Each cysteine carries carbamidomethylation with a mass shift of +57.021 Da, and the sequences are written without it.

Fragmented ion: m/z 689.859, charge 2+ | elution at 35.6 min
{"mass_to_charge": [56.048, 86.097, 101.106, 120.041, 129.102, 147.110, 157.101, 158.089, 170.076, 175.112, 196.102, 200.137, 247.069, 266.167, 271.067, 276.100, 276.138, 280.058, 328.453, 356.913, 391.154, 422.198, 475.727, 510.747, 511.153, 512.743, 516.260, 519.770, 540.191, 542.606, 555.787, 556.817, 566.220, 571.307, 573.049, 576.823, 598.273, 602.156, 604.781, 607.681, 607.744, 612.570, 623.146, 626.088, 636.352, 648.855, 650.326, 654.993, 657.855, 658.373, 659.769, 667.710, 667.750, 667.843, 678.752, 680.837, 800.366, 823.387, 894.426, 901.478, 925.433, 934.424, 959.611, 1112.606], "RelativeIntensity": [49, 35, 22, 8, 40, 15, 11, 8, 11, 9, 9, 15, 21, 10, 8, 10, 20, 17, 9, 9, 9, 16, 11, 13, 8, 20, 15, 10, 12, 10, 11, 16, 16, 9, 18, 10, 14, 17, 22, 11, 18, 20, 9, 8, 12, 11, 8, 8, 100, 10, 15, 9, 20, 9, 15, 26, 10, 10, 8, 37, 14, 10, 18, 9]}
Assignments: 86.097 = imm L/I, 129.102 = y1-H2O, 200.137 = y2-H2O, 657.855 = p-CH4SO^2+, 901.478 = y8, 934.424 = b8, 1112.606 = y10-CH4SO
Match: TTM[+15.9949]KPLMDNIAK
Chance of being right: 0.60
Runners-up: anything else 0.40
Neutral mass: 1377.703 Da

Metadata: Material from Haloferax mediterranei ATCC 33500 was analysed. Conditions of this sample: strain: R-4 (ATCC 33500); material: membrane fraction (detergent micelles); genotype: wild type; treatment: anaerobic with 50 mM nitrate (denitrifying); time: 6 days anaerobic incubation; medium: 20% salt water with 0.5% yeast extract; extract: Triton X-100 solubilised membrane proteins; method: reversed-phase peptide LC, positive ESI QTOF, Auto MS/MS. Protease used: trypsin. The data were collected using CID fragmentation.